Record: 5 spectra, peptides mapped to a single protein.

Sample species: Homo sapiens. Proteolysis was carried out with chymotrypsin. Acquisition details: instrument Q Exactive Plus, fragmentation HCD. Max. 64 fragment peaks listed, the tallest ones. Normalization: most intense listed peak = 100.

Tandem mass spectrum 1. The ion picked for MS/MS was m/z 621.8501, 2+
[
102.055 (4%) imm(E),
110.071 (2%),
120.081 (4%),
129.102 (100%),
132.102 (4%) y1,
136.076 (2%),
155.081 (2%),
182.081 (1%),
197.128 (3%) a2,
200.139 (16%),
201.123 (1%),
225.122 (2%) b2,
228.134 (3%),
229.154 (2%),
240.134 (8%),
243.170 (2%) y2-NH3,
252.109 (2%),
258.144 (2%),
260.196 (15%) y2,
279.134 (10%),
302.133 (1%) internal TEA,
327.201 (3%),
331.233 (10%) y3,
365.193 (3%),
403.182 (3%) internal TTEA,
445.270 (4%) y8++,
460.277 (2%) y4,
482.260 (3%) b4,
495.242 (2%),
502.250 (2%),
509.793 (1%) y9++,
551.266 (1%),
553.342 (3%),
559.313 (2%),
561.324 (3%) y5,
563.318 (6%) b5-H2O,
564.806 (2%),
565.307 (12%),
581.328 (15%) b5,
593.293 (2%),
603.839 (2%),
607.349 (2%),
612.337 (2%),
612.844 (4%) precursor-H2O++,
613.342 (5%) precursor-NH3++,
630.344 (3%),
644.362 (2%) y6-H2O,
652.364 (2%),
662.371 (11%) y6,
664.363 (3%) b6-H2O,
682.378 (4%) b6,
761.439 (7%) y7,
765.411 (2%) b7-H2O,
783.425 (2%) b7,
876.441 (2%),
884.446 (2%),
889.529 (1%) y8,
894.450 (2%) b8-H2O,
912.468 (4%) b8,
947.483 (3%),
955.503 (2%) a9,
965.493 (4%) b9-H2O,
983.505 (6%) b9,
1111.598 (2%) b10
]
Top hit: [-17.0265]-QLEKVTTEAKL [high]

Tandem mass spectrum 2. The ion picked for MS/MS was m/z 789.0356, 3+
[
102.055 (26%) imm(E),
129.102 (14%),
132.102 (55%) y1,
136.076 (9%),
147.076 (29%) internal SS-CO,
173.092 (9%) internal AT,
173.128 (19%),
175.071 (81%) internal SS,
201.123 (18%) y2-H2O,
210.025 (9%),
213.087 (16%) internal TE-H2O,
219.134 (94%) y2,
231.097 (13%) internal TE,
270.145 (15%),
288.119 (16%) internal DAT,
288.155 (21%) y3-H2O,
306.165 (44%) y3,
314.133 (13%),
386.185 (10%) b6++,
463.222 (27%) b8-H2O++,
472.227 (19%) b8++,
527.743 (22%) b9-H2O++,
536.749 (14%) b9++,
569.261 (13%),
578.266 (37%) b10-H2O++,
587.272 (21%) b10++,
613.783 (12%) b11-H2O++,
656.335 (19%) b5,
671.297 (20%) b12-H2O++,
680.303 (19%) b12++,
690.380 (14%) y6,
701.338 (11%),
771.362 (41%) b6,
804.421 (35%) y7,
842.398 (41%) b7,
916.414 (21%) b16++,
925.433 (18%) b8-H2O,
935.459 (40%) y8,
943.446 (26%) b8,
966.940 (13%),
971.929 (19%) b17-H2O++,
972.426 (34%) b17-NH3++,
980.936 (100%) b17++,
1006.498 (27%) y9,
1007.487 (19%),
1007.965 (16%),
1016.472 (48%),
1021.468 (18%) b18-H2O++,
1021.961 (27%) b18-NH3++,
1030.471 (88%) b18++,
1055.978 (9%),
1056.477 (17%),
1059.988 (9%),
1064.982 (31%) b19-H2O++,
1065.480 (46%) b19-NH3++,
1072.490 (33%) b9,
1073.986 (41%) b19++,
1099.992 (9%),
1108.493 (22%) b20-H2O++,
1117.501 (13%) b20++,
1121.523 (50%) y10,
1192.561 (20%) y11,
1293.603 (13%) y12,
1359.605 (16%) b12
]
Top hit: QRELEDATETADAMNREVSSL [high]

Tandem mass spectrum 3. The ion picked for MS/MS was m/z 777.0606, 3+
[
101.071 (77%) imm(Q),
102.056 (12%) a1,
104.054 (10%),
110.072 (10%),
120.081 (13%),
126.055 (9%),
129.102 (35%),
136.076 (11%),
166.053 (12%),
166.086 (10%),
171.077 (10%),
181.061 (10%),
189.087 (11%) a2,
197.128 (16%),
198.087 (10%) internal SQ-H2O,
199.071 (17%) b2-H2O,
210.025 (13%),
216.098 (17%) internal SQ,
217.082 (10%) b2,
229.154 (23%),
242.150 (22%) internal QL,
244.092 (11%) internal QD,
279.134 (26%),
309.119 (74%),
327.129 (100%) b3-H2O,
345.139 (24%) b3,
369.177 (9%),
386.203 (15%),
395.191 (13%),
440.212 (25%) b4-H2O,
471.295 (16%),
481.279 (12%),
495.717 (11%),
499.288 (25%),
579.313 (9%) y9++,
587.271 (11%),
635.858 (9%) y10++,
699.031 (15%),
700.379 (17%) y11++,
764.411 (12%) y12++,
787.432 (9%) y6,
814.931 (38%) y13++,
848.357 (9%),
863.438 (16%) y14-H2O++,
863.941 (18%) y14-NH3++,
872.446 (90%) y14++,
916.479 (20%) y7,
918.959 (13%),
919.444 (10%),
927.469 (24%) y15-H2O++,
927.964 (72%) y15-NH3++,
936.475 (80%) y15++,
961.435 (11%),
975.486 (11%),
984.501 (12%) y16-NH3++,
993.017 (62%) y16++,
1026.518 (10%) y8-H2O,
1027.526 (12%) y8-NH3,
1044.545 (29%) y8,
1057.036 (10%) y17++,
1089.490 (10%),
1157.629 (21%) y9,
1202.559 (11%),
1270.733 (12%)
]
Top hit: ESQLQDTQELLQEENRQKL [high]

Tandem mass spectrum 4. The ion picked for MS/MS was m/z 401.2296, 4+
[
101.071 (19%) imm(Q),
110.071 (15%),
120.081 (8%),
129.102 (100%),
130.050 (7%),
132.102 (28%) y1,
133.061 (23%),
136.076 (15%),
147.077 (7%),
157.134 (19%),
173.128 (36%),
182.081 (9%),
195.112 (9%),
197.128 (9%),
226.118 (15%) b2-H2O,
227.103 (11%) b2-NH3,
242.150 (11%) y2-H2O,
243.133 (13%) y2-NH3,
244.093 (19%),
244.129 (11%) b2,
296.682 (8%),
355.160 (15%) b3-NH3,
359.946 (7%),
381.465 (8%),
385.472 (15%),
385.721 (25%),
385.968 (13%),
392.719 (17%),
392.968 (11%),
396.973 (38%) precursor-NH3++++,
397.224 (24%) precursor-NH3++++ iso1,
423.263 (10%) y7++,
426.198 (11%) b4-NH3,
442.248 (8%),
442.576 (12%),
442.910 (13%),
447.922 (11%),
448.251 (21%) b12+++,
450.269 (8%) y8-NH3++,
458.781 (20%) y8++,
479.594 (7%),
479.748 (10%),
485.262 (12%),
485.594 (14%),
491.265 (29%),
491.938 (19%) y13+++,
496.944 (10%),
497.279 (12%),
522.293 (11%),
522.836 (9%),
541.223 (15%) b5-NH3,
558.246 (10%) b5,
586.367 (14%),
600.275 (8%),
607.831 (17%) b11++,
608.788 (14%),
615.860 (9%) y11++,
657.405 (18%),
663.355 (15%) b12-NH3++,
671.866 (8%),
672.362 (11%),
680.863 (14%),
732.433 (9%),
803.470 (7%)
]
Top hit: KDQADKASTRLKQL [high]

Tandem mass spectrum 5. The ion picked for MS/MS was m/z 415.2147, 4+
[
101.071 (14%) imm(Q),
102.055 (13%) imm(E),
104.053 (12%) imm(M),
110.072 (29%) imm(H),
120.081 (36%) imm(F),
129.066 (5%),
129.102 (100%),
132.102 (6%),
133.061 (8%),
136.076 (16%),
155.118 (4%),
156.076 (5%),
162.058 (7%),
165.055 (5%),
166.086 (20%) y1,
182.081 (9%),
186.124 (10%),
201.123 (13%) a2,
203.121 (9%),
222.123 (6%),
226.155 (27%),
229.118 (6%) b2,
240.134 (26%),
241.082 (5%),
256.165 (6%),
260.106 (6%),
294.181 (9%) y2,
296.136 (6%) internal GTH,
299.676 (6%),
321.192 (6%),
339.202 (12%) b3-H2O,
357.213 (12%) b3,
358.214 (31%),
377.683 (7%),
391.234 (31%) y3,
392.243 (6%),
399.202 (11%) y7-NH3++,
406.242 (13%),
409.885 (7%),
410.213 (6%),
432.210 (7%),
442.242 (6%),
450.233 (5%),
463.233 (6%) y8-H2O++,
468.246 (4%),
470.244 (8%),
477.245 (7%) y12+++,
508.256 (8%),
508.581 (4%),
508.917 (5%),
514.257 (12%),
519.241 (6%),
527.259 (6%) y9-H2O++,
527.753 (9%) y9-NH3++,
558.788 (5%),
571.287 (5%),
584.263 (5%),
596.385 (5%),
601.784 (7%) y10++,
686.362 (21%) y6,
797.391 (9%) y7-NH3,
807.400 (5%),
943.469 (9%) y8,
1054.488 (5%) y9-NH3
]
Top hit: VEKVMQEQGTHPKF [high]

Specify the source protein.
Myosin-9 (MYH9, P35579).